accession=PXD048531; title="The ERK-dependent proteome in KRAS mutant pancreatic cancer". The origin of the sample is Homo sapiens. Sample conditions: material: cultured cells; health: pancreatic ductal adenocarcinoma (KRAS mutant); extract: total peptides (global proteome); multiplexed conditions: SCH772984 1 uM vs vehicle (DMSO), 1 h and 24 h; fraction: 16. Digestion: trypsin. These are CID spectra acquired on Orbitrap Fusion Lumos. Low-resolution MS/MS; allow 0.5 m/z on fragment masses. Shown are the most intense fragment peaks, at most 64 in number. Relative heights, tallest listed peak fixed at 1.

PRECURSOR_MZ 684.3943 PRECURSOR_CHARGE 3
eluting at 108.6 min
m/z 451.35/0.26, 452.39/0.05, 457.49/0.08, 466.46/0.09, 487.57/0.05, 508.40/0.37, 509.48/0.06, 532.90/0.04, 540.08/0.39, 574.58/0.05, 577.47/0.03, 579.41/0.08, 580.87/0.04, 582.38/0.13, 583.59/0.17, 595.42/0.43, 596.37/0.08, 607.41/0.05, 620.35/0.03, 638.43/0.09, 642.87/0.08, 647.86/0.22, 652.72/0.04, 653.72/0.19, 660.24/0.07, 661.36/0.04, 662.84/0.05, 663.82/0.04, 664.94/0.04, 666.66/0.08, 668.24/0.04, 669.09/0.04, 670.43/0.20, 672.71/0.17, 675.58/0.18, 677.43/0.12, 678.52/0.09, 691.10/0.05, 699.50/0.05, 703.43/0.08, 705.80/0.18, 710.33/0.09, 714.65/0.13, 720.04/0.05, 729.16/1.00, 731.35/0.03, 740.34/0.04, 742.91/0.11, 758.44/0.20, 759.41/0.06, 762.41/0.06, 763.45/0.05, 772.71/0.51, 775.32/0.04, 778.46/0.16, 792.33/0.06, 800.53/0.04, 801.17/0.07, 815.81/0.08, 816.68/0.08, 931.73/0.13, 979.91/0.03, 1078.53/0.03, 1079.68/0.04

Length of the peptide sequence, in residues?
13 residues long.

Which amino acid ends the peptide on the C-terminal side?
It is lysine (K).

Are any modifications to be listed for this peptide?
Yes, it carries a TMTpro tag on the N-terminus and a TMTpro tag on K13.

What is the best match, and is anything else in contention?
(+304.21)-AILESLFSQYSGK(+304.21)
Match confidence: 0.99
Alternatives: none close

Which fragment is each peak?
[(451.35, "y(1)"), (508.40, "y(2)"), (595.42, "y(3)"), (758.44, "y(4)"), (931.73, "b(6)"), (466.46, "b(6) 2+"), (540.08, "b(7) 2+"), (583.59, "b(8) 2+"), (647.86, "b(9) 2+"), (729.16, "b(10) 2+"), (772.71, "b(11) 2+"), (800.53, "b(5)-H2O"), (457.49, "b(6)-H2O 2+"), (638.43, "b(9)-H2O 2+"), (452.39, "y(1) iso1"), (509.48, "y(2) iso1"), (596.37, "y(3) iso1"), (759.41, "y(4) iso1")]

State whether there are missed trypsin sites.
Count: 0.

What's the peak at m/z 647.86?
The ion at m/z 647.86 is b(9) 2+, corresponding to the first 9 residues (AILESLFSQ), charge 2+.

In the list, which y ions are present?
y1, y2, y3 and y4.